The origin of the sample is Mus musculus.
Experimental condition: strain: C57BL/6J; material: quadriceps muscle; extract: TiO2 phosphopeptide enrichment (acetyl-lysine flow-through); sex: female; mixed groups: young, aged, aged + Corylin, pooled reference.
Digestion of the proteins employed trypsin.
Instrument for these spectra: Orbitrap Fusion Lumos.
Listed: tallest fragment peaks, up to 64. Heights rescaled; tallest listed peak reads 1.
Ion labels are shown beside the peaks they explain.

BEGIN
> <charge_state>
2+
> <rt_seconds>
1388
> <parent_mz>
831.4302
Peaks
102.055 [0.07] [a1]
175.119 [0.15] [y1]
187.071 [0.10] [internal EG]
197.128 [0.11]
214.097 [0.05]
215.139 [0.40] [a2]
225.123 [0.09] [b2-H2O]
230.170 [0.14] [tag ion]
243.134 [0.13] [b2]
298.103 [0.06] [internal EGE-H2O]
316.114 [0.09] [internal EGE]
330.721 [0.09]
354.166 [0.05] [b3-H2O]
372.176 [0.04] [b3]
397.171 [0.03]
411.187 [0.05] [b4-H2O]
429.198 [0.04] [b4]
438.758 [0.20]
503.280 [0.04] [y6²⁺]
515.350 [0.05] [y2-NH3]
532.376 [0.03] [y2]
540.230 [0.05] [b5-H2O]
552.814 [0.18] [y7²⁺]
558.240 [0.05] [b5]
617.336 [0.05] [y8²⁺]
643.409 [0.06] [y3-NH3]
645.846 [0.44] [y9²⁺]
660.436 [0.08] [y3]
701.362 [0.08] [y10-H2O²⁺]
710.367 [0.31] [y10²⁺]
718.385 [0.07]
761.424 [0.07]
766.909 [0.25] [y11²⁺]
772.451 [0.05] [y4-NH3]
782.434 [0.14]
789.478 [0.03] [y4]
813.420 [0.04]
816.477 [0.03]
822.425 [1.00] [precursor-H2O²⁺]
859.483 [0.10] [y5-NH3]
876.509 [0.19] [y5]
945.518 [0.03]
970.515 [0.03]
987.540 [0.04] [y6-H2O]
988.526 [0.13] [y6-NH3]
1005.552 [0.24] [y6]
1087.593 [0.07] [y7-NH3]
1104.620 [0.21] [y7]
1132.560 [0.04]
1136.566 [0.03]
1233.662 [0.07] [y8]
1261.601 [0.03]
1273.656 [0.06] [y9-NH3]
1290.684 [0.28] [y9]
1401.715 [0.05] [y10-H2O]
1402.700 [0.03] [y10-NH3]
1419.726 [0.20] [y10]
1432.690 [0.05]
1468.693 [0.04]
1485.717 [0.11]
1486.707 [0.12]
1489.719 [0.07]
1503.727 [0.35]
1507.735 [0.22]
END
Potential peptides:
1. ELEGEVESEQK[+229.1629]R | very high
Formula: C66[13C]4H117N18[15N]O27
Precursor error: -0.7 ppm
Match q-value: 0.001
Species: Mus musculus
Residues whose order the peaks leave open: none